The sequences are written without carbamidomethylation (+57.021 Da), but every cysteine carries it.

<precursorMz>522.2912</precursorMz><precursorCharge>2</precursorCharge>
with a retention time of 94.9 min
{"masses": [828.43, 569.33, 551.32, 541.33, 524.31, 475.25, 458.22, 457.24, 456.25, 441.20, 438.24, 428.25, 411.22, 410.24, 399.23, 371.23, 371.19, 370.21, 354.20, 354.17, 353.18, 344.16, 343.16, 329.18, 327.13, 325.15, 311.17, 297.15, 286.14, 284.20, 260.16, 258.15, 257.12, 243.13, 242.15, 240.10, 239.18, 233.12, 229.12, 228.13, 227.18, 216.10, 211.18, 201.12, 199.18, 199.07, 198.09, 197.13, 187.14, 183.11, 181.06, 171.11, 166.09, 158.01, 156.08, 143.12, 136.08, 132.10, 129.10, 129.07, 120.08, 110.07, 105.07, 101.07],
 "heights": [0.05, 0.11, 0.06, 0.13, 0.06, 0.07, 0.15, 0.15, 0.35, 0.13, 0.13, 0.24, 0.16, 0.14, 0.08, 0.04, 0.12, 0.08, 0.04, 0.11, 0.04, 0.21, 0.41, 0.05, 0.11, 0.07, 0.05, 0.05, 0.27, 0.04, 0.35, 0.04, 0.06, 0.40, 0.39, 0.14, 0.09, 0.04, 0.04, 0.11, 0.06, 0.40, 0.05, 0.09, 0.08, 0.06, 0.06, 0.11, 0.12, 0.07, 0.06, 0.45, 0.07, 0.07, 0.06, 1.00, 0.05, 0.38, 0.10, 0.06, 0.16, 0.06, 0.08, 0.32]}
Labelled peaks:
- y(1) +L, 132.10
- y(2) +Q, 260.16
- y(4) +SQ, 475.25
- b(2) +GL, 171.11
- b(3) +G, 228.13
- b(4) +D, 343.16
- b(5) +I, 456.25
- b(6) +I, 569.33
- y(2)-H2O, 242.15
- y(2)-NH3, 243.13
- y(3)-H2O, 370.21
- y(3)-NH3, 371.19
- y(4)-H2O, 457.24
- y(4)-NH3, 458.22
- b(4)-H2O, 325.15
- b(5)-H2O, 438.24
- b(6)-H2O, 551.32
- a(2), 143.12
- a(5), 428.25
- a(6), 541.33
- internal IS-H2O, 183.11
- internal SQ-H2O, 198.09
- internal II-CO, 199.18
- internal IS, 201.12
- internal SQ, 216.10
- internal II, 227.18
- internal DI, 229.12
- internal QQ, 257.12
- internal LGD, 286.14
- internal ISQ-H2O, 311.17
- internal ISQ, 329.18
- internal SQQ, 344.16
- internal LGDI, 399.23
- immonium Q, 101.07
ID: GLGDIISQQL, 99%
Mods: none | Monoisotopic mass: 1042.5659 Da | Intensity explained: 74% | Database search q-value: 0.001 | Protein match: Mitochondrial inner membrane protein Mpv17 (MPV17, P39210) | Protein positions: 28-37 | Species: Homo sapiens | Measured neutral mass: 1042.568 Da | Order not fixed by the main ion series: G1-L2, S7-Q8

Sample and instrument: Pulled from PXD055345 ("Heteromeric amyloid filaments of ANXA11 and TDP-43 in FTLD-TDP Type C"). Sample: Homo sapiens. Sample details: material: prefrontal cortex, sarkosyl-insoluble filament extract; clinical group: FTLD-TDP type C; extract: sarkosyl-insoluble, chymotrypsin digest; fraction: 3. The protease used was chymotrypsin. Spectra were acquired by HCD fragmentation; the instrument was Q Exactive Plus.